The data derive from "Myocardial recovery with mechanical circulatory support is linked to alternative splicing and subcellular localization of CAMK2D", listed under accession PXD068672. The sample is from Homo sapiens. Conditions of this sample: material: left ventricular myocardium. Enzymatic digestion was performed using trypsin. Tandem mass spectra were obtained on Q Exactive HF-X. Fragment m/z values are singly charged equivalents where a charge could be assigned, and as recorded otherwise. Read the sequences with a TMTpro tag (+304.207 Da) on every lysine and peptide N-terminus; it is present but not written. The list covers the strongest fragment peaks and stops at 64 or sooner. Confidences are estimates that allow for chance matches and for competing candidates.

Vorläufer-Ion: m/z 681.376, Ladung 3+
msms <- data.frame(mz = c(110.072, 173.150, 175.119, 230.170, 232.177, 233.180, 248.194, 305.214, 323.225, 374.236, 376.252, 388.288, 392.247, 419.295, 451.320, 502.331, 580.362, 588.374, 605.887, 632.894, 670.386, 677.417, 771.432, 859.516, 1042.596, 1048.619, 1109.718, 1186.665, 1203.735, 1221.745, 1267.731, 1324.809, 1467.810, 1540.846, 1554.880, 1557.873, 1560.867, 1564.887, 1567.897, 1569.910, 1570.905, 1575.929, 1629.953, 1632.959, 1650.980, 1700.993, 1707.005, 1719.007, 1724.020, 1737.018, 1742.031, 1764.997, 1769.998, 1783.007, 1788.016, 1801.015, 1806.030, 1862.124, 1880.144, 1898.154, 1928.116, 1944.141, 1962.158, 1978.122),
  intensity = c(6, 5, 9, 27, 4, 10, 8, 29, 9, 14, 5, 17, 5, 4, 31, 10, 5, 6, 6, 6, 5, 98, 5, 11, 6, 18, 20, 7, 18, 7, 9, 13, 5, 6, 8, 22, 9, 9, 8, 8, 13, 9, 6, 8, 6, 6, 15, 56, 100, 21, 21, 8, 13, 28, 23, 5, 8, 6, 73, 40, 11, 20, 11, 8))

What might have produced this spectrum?
  S[Phospho]M[Oxidation]VNTKPEK - good, 95%

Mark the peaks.
y(1) = 451.32, y(2) = 580.36, y(3) = 677.42, y(4) = 1109.72, y(5)++ = 605.89, y(6) = 1324.81, y(8) = 1570.91, b(6)-H3PO4 = 1267.73, whole tag = 305.21

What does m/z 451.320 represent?
The ion observed at m/z 451.320 is y(1). It represents the last residue (K), charge 1+.

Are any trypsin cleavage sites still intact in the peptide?
Zero missed sites.